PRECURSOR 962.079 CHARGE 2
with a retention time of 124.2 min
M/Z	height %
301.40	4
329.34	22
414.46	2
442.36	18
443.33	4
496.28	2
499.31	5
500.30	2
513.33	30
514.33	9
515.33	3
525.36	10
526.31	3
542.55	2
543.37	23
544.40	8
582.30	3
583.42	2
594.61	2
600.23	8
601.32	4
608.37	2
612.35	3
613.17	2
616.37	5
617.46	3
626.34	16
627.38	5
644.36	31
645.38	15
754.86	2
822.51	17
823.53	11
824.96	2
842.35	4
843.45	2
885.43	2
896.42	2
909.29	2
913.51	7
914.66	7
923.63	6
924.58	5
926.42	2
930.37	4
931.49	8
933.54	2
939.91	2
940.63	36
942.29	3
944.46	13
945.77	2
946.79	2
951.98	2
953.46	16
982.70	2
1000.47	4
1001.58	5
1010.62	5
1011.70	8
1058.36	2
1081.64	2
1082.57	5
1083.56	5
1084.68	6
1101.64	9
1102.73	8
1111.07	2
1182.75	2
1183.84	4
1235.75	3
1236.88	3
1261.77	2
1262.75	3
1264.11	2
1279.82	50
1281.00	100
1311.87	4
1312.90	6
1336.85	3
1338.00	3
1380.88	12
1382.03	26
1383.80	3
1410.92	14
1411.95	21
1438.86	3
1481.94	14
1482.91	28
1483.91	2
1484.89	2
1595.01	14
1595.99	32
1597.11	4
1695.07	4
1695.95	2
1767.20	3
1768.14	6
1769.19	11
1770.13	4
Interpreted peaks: 1279.82 = y13, 644.36 = b4, 513.33 = y5, 543.37 = b3, 329.34 = b1, 442.36 = b2, 822.51 = y8, 953.46 = precursor-H2O^2, 626.34 = b4-H2O, 645.38 = b4 iso1, 1595.01 = y16, 1481.94 = y15, 1410.92 = b12, 1380.88 = y14, 823.53 = y8 iso1, 525.36 = b3-H2O, 514.33 = y5 iso1, 1101.64 = b9, 544.40 = b3 iso1, 1102.73 = b9 iso1, 913.51 = b7, 923.63 = y9, 1010.62 = y10, 627.38 = b4-H2O iso1, 301.40 = a1, 443.33 = b2 iso1, 1311.87 = b11, 526.31 = b3-H2O iso1, 612.35 = y6, 1262.75 = y13-NH3, 414.46 = a2, 1182.75 = y12, 496.28 = y5-NH3, 1081.64 = y11, 1261.77 = y13-H2O, 982.70 = b8-H2O
First choice: (tmt)-VLTTPTASTPLVPLAGR, 99%
Mods: a TMT 6/10/11-plex tag on the N-terminus
Intensity explained: 47%
Cleavages seen: 11 of 16
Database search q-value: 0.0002
Source protein: Pre-rRNA-processing protein TSR1 (PAPYR_7241, A0ABQ8UDH2)
Residues: 600-616
Protein's organism: Paratrimastix pyriformis
Order not shown by the fragments: P10-L11, P13-R17

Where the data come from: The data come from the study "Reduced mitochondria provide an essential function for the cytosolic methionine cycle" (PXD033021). Source species: Paratrimastix pyriformis. Experimental condition: material: cells; tmt channels: differential centrifugation subcellular fractions (LOPIT). Protease used: trypsin. The spectra come from Orbitrap Fusion, and fragmentation was by CID. MS2 resolution: low (0.5 m/z tolerance).